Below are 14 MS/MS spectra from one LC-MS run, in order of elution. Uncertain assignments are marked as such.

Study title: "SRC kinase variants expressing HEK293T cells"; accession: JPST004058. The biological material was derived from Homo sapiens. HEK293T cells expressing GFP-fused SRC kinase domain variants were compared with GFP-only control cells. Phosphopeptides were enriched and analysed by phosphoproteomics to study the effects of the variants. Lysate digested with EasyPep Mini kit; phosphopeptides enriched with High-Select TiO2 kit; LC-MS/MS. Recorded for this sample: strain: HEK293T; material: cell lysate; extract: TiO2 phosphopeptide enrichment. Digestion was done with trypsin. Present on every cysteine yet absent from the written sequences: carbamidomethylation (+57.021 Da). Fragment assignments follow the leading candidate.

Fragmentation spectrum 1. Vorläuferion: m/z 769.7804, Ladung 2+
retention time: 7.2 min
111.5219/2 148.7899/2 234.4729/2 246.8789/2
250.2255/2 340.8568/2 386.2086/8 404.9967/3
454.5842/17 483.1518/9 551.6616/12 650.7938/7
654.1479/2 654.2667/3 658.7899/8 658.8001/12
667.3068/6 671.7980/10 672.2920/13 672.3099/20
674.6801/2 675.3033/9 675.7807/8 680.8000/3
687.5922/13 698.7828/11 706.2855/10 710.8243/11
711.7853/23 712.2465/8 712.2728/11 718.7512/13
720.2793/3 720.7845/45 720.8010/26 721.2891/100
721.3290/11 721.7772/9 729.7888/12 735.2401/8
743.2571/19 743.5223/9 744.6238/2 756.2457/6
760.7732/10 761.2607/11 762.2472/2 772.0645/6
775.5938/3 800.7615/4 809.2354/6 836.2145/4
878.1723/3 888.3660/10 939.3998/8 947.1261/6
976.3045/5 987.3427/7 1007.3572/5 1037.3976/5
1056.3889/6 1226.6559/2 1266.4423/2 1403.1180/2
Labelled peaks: y3 +PNR (386.2086), y5 +TS(+79.97) (654.2667), y7 +RE (939.3998), b6 (756.2457), b8-H3PO4 (888.3660), b11-H3PO4 (1266.4423), precursor-H3PO4++ (720.7845), precursor-H2O++ (760.7732), precursor-NH3++ (761.2607)
Top candidate: S(+79.97)QGCSRETS(+79.97)PNR
Certainty: 90%
Bonds covered: 4 of 11
Order not shown by the fragments: S1-S5, T8-S9, P10-R12

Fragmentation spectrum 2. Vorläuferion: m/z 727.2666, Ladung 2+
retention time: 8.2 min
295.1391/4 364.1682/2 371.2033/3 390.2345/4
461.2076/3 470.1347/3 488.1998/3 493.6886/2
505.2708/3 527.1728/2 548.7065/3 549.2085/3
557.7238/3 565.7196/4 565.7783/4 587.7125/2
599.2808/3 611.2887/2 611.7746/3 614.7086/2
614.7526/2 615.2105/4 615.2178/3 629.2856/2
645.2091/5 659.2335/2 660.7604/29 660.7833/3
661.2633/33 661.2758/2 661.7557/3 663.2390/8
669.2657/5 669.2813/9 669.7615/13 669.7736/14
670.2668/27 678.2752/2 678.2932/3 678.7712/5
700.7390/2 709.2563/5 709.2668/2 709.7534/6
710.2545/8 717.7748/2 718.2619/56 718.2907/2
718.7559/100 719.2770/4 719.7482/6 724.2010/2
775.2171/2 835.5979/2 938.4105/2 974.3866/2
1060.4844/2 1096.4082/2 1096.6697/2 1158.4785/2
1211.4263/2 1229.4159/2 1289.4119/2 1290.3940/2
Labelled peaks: y3 +KDK (390.2345), y7 (974.3866), y9++ +S(+79.97)S (614.7086), y10++ +P (663.2390), y9-H3PO4++ (565.7196), b3-H3PO4 (295.1391), b10-H2O (1289.4119), b10-NH3 (1290.3940), b10-H2O++ (645.2091), precursor-H3PO4++ (678.2752), precursor-H2O++ (718.2619), precursor-NH3++ (718.7559), internal PY(+79.97)E (470.1347), internal EDKD (488.1998), y9++ iso1 (615.2105)
Top candidate: QPS(+79.97)SPY(+79.97)EDKDK
Certainty: 75%
Alternatives: QPSS(+79.97)PY(+79.97)EDKDK 20%
Too few site-determining ions to place the modification firmly.

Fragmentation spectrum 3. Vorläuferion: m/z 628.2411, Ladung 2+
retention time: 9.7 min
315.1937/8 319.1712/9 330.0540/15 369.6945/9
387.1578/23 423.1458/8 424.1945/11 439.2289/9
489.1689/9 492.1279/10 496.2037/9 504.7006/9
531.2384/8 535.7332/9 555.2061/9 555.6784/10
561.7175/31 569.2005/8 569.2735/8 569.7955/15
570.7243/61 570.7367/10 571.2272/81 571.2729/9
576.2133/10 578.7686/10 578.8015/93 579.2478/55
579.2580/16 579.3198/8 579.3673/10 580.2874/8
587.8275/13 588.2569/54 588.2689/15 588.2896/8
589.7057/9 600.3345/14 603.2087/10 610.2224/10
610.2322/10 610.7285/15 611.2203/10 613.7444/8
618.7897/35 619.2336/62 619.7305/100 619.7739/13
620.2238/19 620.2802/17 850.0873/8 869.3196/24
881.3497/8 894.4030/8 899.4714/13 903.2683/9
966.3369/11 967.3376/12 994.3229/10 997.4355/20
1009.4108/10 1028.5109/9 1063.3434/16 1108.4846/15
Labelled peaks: y3 +GSR (319.1712), y5 +SY (569.2735), y7 +GY(+79.97) (869.3196), y9++ +RD (570.7243), b3 +DRD (387.1578), b8 (994.3229), y8-H2O (966.3369), y8-NH3 (967.3376), y9-H2O++ (561.7175), b9-H2O (1063.3434), precursor-H3PO4++ (579.2478), precursor-H2O++ (619.2336), precursor-NH3++ (619.7305), y9++ iso1 (571.2272)
Top candidate: DRDGY(+79.97)SYGSR
Certainty: 80%
Alternatives: DRDGYSY(+79.97)GSR 15%
Too few site-determining ions to place the modification firmly.

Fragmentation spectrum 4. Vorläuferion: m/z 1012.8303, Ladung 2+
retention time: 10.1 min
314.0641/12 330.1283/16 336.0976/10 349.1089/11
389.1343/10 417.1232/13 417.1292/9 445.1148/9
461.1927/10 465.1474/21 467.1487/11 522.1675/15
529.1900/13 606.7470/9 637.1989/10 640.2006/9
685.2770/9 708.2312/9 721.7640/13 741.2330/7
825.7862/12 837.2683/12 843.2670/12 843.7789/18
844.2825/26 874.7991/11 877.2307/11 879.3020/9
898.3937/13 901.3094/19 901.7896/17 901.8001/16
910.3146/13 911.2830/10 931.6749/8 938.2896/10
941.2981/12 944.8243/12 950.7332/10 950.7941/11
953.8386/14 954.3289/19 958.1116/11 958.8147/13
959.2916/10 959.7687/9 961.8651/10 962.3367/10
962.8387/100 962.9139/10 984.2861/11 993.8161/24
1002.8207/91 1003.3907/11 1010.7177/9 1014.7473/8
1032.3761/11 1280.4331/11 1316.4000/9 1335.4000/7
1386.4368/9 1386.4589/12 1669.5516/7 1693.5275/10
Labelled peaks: y9 (1386.4589), b7 (954.3289)
Top candidate: GNFCCEWCSY(+79.97)QT(+79.97)PR
Certainty: 20%
Alternatives: GNFCCEWCS(+79.97)Y(+79.97)QTPR 20%; GNFCCEWCS(+79.97)YQT(+79.97)PR 20%
Too few site-determining ions to place the modification firmly.

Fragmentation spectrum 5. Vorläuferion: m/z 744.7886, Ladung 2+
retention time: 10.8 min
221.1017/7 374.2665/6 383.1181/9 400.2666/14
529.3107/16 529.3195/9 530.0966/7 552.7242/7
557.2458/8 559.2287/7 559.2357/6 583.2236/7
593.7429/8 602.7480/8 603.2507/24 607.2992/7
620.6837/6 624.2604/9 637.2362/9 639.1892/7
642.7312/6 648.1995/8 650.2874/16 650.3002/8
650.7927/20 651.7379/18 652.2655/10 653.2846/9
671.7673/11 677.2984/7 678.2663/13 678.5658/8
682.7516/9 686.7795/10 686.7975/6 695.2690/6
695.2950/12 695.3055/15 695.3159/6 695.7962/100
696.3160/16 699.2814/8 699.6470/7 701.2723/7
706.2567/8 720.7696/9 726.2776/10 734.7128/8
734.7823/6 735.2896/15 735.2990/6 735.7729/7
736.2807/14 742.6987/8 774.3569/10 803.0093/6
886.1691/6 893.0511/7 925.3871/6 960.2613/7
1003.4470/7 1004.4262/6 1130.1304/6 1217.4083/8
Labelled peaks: y3 +KPR (400.2666), y4 +E (529.3107), y10++ (651.7379), y11++ +V (701.2723), b8 (960.2613), b10 +EK (1217.4083), y9-H3PO4++ (559.2357), y10-H3PO4++ (602.7480), y10-H2O++ (642.7312), precursor-H3PO4++ (695.7962), precursor-NH3++ (736.2807), internal SCS(+79.97)D (530.0966)
Top candidate: SVSCS(+79.97)DEDEKPR
Certainty: 90%
Alternatives: SVS(+79.97)CSDEDEKPR 5%
Too few site-determining ions to place the modification firmly.
Bonds covered: 5 of 11
Order not shown by the fragments: S3-D8, P11-R12

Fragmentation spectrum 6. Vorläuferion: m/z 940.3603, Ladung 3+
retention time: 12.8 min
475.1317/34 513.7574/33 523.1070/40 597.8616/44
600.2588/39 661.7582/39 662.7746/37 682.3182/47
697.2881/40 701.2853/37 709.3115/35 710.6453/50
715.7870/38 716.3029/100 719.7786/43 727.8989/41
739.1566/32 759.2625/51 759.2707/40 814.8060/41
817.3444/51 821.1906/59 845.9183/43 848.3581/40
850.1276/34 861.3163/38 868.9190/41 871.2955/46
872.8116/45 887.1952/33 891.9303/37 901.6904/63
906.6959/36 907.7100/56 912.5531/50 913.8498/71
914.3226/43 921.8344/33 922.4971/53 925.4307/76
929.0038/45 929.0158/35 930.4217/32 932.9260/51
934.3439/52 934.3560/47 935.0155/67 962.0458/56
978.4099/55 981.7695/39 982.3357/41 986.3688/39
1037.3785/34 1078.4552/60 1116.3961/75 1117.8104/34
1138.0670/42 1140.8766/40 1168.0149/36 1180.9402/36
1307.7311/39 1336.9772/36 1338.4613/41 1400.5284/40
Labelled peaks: y7 (848.3581), y9 +TE (1078.4552), y11++ +ED (661.7582), y16++ (982.3357), b15++ (871.2955), b16++ +T (921.8344), b17++ +E (986.3688), b23++ (1336.9772), b9-H3PO4 (925.4307), precursor-H3PO4+++ (907.7100), precursor-H2O+++ (934.3560)
Top candidate: KAQEAEAQS(+79.97)EDDDEDTEEEQGEEK
Certainty: 90%
Bonds covered: 6 of 23
Order not shown by the fragments: K1-Q8, S9-D13, E14-D15, E18-E23

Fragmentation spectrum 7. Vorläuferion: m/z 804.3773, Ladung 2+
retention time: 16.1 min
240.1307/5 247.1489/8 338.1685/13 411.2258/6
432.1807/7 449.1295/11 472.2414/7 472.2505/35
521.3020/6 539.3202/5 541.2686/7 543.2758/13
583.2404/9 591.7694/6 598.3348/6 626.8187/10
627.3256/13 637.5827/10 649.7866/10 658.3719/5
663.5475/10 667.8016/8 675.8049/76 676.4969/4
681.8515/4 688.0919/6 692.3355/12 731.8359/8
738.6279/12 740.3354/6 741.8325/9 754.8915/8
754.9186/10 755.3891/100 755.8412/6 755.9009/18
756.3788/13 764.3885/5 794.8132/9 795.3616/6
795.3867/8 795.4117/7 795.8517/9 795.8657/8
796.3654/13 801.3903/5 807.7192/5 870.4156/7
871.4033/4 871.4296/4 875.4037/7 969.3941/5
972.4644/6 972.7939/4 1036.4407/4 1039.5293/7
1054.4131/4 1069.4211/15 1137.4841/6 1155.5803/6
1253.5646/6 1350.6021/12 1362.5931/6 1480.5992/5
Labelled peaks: y4 (472.2505), y9 (1069.4211), y10++ +I (591.7694), y11 +A (1253.5646), y12 +P (1350.6021), y12++ (675.8049), y13++ +E (740.3354), b5 (539.3202), b12 (1362.5931), y5-H3PO4 (541.2686), y7-H2O++ (432.1807), y8-H3PO4 (870.4156), y10-NH3++ (583.2404), y11-H3PO4 (1155.5803), y12-H3PO4++ (626.8187), b2-H2O (240.1307), b3-NH3 (338.1685), b5-H2O (521.3020), precursor-H3PO4++ (755.3891), precursor-H2O++ (795.3616), precursor-NH3++ (795.8657), internal EPAI (411.2258), y12-H3PO4++ iso1 (627.3256), precursor-NH3++ iso1 (796.3654)
Top candidate: KEPAITSQNS(+79.97)PEAR
Certainty: 65%
Alternatives: KEPAITS(+79.97)QNSPEAR 30%; KEPAIT(+79.97)SQNSPEAR 5%
Too few site-determining ions to place the modification firmly.

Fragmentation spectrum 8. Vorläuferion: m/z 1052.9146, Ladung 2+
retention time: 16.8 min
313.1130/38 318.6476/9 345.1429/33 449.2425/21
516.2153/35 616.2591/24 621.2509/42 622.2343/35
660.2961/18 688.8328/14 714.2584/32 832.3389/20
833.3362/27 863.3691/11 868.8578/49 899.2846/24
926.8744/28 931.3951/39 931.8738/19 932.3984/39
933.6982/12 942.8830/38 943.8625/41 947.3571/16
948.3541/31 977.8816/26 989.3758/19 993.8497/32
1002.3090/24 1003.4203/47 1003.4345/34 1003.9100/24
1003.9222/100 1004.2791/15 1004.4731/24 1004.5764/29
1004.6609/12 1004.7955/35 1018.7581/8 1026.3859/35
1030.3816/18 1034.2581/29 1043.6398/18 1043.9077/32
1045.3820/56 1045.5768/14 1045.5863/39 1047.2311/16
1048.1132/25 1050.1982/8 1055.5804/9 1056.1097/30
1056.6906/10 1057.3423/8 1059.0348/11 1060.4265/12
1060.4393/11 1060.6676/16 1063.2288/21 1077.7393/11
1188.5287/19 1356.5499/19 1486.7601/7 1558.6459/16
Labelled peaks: y5 (833.3362), y8 +LEL (1188.5287), b3 +ENT (345.1429), b5 +EF (621.2509), b8 +S(+79.97)EL (1030.3816), b7-H2O (899.2846), b8-H3PO4 (932.3984), precursor-H3PO4++ (1003.9222), precursor-H2O++ (1043.9077)
Top candidate: ENTEFS(+79.97)ELELQEWY(+79.97)K
Certainty: 85%
Alternatives: ENT(+79.97)EFSELELQEWY(+79.97)K 5%
Too few site-determining ions to place the modification firmly.
Bonds covered: 5 of 14
Order not shown by the fragments: E1-T3, E4-F5, S6-E7, E9-L10, Q11-K15

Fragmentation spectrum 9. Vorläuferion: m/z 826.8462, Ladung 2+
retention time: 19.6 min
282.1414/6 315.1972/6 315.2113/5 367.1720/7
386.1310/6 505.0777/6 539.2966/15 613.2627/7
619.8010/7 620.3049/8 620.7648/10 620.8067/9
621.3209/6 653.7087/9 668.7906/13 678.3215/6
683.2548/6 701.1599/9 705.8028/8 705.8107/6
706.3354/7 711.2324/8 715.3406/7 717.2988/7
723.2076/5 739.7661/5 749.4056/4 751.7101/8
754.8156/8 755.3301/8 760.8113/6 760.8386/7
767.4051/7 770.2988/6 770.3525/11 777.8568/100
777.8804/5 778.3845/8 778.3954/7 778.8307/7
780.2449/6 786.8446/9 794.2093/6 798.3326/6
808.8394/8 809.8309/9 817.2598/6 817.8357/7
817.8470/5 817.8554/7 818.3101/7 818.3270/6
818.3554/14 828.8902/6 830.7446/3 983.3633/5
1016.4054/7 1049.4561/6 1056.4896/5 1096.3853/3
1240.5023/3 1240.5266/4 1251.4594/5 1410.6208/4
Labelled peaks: y3 +PAK (315.1972), y5 +HS (539.2966), y7 +ID (767.4051), y10 +SDS (1056.4896), y12++ +IS(+79.97) (668.7906), y14++ +GD (754.8156), y15++ +S (798.3326), b12 (1251.4594), y7-H2O (749.4056), y12-H3PO4++ (619.8010), y13-H2O++ (717.2988), b11-H3PO4 (1016.4054), b11-H2O (1096.3853), b13-H3PO4 (1240.5023), b13-H3PO4++ (620.7648), precursor-H3PO4++ (777.8568), precursor-H2O++ (817.8357), precursor-NH3++ (818.3270), y12-H3PO4++ iso1 (620.3049), y12-H3PO4++ iso2 (620.8067)
Top candidate: GSGDIS(+79.97)SDSIDHSPAK
Certainty: 80%
Alternatives: GSGDISSDS(+79.97)IDHSPAK 10%; GSGDISS(+79.97)DSIDHSPAK 5%
Too few site-determining ions to place the modification firmly.

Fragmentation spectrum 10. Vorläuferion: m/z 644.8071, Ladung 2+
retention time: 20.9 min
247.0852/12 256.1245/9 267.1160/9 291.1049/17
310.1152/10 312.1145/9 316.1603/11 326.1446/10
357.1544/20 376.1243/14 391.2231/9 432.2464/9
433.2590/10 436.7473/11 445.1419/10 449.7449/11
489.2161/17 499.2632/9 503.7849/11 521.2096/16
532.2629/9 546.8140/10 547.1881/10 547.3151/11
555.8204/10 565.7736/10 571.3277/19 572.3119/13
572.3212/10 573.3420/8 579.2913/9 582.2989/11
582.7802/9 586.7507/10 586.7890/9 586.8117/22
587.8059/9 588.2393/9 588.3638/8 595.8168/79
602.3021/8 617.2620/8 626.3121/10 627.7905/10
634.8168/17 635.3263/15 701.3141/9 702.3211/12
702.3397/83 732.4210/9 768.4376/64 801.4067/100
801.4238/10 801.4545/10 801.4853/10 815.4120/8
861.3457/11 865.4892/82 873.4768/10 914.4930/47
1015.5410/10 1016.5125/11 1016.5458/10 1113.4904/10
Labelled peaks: y8 (768.4376), y9 +P (865.4892), b4-H3PO4 (326.1446), b12-H3PO4 (1016.5125), precursor-H3PO4++ (595.8168), internal T(+79.97)PP (376.1243)
Top candidate: GQGT(+79.97)PPSGPGVVR
Certainty: 90%
Bonds covered: 2 of 12
Order not shown by the fragments: G1-T4, P6-R13

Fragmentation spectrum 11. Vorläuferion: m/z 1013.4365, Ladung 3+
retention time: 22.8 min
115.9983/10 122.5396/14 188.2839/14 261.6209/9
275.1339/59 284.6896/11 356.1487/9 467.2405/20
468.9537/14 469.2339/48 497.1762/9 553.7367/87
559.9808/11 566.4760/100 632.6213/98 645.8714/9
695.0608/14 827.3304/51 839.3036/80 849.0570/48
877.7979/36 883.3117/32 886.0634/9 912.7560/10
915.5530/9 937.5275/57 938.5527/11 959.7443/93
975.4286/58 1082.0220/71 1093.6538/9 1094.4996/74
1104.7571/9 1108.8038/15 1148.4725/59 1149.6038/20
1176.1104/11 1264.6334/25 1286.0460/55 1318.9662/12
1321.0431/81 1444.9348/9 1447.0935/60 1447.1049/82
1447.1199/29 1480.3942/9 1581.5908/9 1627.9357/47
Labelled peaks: y2 +QQ (275.1339), y22++ (1321.0431), b5 (469.2339), b12 (1264.6334)
Top candidate: APQTAPSAQQQRPY(+79.97)GYEQGQYGNYQQ
Certainty: 20%
Alternatives: APQTAPSAQQQRPYGY(+79.97)EQGQYGNYQQ 15%; APQTAPSAQQQRPYGYEQGQY(+79.97)GNYQQ 10%; APQTAPSAQQQRPYGYEQGQYGNY(+79.97)QQ 10%
Too few site-determining ions to place the modification firmly.

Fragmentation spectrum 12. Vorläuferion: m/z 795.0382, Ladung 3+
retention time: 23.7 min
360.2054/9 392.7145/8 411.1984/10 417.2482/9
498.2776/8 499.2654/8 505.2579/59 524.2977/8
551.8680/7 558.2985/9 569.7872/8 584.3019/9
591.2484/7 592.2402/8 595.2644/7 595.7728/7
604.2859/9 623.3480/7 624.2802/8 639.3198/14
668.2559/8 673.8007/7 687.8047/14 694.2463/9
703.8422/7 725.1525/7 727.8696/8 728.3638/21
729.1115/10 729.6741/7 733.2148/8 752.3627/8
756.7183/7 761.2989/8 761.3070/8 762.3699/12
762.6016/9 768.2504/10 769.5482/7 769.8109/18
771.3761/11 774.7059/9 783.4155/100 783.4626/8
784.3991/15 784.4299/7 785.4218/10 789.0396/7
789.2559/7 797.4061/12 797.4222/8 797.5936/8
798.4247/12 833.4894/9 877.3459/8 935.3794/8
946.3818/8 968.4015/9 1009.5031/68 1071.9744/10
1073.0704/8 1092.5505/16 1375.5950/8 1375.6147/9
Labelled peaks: y5 (558.2985), y8 +PGA (783.4155), y10 +PE (1009.5031), y10++ (505.2579), b8 (797.4222), precursor-H3PO4+++ (762.3699), precursor-H2O+++ (789.0396), internal PQGQ (411.1984)
Top candidate: LQQGAGLES(+79.97)PQGQPEPGAASPQR
Certainty: 60%

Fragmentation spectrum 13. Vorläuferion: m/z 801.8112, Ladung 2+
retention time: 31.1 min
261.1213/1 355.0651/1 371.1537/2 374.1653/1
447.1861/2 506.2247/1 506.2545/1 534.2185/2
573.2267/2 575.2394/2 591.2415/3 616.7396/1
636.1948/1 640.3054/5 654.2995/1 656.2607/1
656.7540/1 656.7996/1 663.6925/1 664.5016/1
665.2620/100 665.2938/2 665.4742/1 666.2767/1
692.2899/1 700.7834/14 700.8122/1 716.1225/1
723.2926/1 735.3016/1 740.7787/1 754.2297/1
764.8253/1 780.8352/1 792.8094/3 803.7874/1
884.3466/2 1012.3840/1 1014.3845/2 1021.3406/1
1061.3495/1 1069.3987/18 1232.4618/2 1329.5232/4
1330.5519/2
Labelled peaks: y5 (640.3054), y7 +EY(+79.97) (1012.3840), y8 +G (1069.3987), y9 +Y (1232.4618), y9++ (616.7396), y10 +P (1329.5232), y10++ (665.2620), y11++ +A (700.7834), b4 (371.1537), b5 +Y (534.2185), b6 +G (591.2415), y10-H2O++ (656.2607), y10-NH3++ (656.7540), y12-H2O++ (735.3016), b6-H2O (573.2267), a5 (506.2247), precursor-H2O++ (792.8094), internal PY (261.1213), internal PYGE (447.1861)
Top candidate: DSAPYGEY(+79.97)GSWYK
Certainty: 98%
Bonds covered: 6 of 12
Order not shown by the fragments: D1-S2, E7-Y8, G9-K13

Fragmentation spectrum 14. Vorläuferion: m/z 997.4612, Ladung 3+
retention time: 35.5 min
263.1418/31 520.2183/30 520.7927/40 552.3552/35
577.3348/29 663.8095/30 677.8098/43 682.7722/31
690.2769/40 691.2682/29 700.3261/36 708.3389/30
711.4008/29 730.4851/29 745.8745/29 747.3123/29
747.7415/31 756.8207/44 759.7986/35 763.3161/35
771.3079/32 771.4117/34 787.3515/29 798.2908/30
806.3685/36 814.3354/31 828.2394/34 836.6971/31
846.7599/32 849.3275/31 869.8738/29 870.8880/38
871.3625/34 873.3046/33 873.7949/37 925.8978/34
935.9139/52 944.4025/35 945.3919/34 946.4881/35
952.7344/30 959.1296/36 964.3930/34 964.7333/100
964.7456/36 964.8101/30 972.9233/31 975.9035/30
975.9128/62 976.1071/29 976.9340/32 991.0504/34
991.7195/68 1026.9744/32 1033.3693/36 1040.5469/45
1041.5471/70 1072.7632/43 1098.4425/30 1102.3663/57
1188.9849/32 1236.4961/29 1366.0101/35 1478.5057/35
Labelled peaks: y6 (711.4008), y9 +PTM (1040.5469), b13++ (747.3123), b17++ (975.9128), precursor-H3PO4+++ (964.8101)
Top candidate: KEEPEPET(+79.97)EAVSSSQEIPTMPQPIEK
Certainty: 15%
Alternatives: KEEPEPETEAVSS(+79.97)SQEIPTMPQPIEK 15%; KEEPEPETEAVS(+79.97)SSQEIPTMPQPIEK 10%; KEEPEPETEAVSSS(+79.97)QEIPTMPQPIEK 10%
Too few site-determining ions to place the modification firmly.